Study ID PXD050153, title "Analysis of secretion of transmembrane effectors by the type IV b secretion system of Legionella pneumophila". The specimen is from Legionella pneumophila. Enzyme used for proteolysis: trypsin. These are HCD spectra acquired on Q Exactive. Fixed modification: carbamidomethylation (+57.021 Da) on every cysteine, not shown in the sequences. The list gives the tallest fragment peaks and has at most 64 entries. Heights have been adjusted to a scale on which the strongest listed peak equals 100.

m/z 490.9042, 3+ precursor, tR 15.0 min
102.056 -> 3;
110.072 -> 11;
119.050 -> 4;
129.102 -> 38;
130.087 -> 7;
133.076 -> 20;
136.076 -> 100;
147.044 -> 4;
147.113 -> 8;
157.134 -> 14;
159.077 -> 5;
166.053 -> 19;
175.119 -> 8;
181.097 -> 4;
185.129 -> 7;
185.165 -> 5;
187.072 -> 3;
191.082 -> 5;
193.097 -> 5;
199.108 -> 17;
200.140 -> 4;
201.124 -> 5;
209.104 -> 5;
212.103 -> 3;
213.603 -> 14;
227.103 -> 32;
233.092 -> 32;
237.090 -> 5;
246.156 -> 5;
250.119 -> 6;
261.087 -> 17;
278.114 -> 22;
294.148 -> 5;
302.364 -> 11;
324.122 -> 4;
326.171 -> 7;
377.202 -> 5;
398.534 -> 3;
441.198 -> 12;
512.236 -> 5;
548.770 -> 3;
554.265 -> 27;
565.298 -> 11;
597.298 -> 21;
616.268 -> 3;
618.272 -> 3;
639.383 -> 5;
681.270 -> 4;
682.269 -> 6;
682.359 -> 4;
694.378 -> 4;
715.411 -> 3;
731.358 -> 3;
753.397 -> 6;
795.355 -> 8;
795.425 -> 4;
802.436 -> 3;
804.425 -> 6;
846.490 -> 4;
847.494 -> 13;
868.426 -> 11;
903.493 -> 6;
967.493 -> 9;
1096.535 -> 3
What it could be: {"YNPEVDAKPYM[+15.9949]K": "confident"}
Calculated mass: 1469.6861 Da | Intensity explained: 52% | Bond coverage: 9 of 11
Marked peaks: 147.113 y1 | 294.148 y2 | 554.265 y4 | 682.359 y5 | 753.397 y6 | 377.202 y6^2+ | 868.426 y7 | 967.493 y8 | 1096.535 y9 | 548.770 y9^2+ | 597.298 y10^2+ | 398.534 y10^3+ | 278.114 b2 | 129.102 y1-H2O | 130.087 y1-NH3 | 804.425 y7-CH4SO | 903.493 y8-CH4SO | 565.298 y10-CH4SO^2+ | 261.087 b2-NH3 | 250.119 a2 | 326.171 PEV internal | 441.198 PEVD internal | 512.236 PEVDA internal | 102.056 immonium E | 136.076 immonium Y